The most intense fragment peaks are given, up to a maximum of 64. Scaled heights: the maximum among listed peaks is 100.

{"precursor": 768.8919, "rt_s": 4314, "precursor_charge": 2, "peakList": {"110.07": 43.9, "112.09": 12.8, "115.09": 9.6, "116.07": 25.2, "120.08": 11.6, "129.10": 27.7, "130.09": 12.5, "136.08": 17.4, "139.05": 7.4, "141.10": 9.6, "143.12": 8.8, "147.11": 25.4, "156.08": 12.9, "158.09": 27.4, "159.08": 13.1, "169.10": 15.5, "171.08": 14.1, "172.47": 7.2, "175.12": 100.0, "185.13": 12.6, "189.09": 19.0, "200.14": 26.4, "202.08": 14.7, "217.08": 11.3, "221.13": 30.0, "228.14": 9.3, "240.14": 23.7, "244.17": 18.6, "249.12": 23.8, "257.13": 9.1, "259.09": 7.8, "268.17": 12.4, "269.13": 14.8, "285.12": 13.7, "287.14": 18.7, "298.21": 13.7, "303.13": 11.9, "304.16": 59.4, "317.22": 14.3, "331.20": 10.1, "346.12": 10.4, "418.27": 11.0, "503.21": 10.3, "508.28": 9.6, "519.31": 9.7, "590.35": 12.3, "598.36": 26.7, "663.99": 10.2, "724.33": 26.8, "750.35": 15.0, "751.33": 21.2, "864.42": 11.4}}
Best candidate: TSNLGTVNC[Carbamidomethyl]ATTGIK
Confidence: secure
Other candidates: none close
Calculated mass: 1535.7614 Da | Error: +5.1 ppm | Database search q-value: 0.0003 | Termini: one end was not made by the enzyme
Assigned peaks: y1 at 147.11, y3 at 317.22, y4 at 418.27, y5 at 519.31, y6 at 590.35, y8 at 864.42, b2 at 189.09, b3 at 303.13, y1-H2O at 129.10, y1-NH3 at 130.09, b2-H2O at 171.08, b3-H2O at 285.12

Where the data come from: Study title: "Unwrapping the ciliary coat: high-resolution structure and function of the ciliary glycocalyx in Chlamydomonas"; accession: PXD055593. Sample origin: Chlamydomonas reinhardtii. Enzyme used for proteolysis: trypsin. Spectra from Q Exactive HF, fragmentation method HCD.